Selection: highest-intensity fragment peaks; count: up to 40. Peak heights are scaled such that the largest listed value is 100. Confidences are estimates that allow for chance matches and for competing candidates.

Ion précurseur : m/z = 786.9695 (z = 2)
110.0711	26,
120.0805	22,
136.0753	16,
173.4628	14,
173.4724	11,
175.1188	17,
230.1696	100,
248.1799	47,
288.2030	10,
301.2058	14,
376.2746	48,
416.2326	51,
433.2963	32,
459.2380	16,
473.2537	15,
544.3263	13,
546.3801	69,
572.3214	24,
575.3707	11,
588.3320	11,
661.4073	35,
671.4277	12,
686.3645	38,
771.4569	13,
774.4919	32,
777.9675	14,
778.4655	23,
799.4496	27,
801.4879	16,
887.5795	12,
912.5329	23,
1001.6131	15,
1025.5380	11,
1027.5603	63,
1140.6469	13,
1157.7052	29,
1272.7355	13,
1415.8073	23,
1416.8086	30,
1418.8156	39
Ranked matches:
#1 [TMT6plex]-ADGVNIIN[Deamidated]LGK[TMT6plex], confident, 99%
Calculated mass: 1571.9289 Da; Intensity explained: 68%; Backbone bonds with an ion: 10 of 10; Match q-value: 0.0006; Species: Chaetomium thermophilum; Residues whose order the peaks leave open: none
Peak annotations:
110.0711	26 = ?,
120.0805	22 = ?,
136.0753	16 = ?,
173.4628	14 = ?,
173.4724	11 = ?,
175.1188	17 = ?,
230.1696	100 = whole tag,
248.1799	47 = ?,
288.2030	10 = ?,
301.2058	14 = b1,
376.2746	48 = y1,
416.2326	51 = b2,
433.2963	32 = y2,
459.2380	16 = ?,
473.2537	15 = b3,
544.3263	13 = a4,
546.3801	69 = y3,
572.3214	24 = b4,
575.3707	11 = ?,
588.3320	11 = ?,
661.4073	35 = y4,
671.4277	12 = ?,
686.3645	38 = b5,
771.4569	13 = a6,
774.4919	32 = y5,
777.9675	14 = parent-H2O(2+),
778.4655	23 = parent-H2O(2+) M+1,
799.4496	27 = b6,
801.4879	16 = ?,
887.5795	12 = y6,
912.5329	23 = b7,
1001.6131	15 = y7,
1025.5380	11 = ?,
1027.5603	63 = b8,
1140.6469	13 = b9,
1157.7052	29 = y9,
1272.7355	13 = y10,
1415.8073	23 = ?,
1416.8086	30 = ?,
1418.8156	39 = ?

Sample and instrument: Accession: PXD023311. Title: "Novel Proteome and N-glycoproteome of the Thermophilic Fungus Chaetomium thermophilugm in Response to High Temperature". The sample was obtained from Thermochaetoides thermophila. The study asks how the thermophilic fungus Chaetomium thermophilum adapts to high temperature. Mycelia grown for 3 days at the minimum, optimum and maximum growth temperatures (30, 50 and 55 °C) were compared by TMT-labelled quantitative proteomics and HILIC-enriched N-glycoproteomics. Sample details: strain: CGMCC 3.17990; material: mycelium; medium: CCM medium; time: 3 days growth; temperature: 30, 50 and 55 °C mixed in one TMT set; fraction: 3. Protease used: trypsin. Instrument: Q Exactive Plus; fragmentation: HCD.